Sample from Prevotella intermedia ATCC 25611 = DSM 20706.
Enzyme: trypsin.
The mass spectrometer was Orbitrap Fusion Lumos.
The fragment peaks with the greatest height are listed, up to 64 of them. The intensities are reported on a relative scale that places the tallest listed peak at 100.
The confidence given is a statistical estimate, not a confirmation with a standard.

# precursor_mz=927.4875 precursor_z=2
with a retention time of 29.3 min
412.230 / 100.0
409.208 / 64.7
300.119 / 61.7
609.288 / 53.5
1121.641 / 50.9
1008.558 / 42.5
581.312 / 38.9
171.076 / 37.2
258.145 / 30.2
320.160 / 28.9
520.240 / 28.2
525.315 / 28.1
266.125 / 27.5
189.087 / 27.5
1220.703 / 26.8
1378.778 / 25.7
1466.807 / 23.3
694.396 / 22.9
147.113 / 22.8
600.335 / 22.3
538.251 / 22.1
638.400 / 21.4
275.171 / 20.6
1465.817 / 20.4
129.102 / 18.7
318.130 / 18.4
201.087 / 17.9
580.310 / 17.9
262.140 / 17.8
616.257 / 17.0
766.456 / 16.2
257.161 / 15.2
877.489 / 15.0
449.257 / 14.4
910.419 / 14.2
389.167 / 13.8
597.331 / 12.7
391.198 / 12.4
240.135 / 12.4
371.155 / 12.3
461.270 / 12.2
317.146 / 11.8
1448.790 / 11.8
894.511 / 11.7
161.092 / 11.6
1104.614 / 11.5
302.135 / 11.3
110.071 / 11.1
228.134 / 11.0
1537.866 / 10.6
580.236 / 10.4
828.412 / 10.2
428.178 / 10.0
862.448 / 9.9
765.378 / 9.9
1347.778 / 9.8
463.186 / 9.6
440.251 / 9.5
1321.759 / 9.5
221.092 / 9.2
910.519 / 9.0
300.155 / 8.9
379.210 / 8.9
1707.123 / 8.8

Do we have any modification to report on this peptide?
Nope.

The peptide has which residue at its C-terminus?
That is lysine (K).

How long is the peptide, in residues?
17 residues long.

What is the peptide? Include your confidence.
STEASGTVLNQQLIHQK
Confidence: firm, 99%
Runners-up: none

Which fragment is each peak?
110.071,imm(H)
129.102,y1-H2O
147.113,y1
161.092,a2
171.076,b2-H2O
189.087,b2
201.087,int. EA
228.134,int. LN
257.161,y2-H2O
258.145,y2-NH3
266.125,int. HQ
275.171,y2
300.119,b3-H2O
302.135,int. TEA
317.146,int. ASGT
318.130,b3
371.155,b4-H2O
379.210,int. IHQ
389.167,b4
412.230,y3
525.315,y4
616.257,b7-H2O
638.400,y5
766.456,y6
828.412,b9-H2O
877.489,y7-NH3
894.511,y7
1008.558,y8
1104.614,y9-NH3
1121.641,y9
1220.703,y10
1321.759,y11
1378.778,y12
1448.790,y13-NH3
1465.817,y13

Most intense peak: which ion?
What appears at m/z 412.230 is y3, namely the last 3 residues (HQK), charge 1+.

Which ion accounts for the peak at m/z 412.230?
Ion: y3. m/z: 412.230. Corresponds to the last 3 residues (HQK), charge 1+.

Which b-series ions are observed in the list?
b2, b3 and b4.

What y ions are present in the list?
y1, y2, y3, y4, y5, y6, y7, y8, y9, y10, y11, y12 and y13.